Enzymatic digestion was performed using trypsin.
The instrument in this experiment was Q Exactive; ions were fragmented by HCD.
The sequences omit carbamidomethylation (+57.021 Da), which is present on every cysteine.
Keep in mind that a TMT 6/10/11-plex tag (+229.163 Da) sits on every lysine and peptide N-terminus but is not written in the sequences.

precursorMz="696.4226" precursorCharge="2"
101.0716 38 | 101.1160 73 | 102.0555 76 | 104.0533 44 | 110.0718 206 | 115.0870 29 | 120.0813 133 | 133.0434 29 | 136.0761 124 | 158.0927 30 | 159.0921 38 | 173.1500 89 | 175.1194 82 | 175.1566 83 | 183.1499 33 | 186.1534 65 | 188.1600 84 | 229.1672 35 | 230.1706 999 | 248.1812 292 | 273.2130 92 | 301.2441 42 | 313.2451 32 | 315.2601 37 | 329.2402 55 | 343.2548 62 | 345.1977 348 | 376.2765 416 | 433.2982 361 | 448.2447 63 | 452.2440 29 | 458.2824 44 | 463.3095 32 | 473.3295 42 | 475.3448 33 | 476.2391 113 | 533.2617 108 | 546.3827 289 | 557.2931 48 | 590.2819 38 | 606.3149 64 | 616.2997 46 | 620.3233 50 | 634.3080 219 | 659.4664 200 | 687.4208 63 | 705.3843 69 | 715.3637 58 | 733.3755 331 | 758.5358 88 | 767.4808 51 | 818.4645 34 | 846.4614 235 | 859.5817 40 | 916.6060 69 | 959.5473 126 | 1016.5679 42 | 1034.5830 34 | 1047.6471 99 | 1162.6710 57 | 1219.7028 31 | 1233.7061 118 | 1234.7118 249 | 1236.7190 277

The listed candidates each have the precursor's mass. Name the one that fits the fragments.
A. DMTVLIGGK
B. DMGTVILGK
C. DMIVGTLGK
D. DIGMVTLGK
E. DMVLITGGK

The answer is B, DMGTVILGK.

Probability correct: 99%
Marked peaks: cleaved tag 230.1706; y1 376.2765; y2 433.2982; b1 345.1977; b5 733.3755; y3 546.3827; b6 846.4614; b4 634.3080; y4 659.4664; b7 959.5473; b2 476.2391; b3 533.2617; y8 1047.6471; y5 758.5358; y7 916.6060; a5 705.3843; a4 606.3149; prec-H2O 2+ 687.4208; a2 448.2447; b5-H2O 715.3637; b4-H2O 616.2997; Imm-M 104.0533; b8 1016.5679; y6 859.5817; a6 818.4645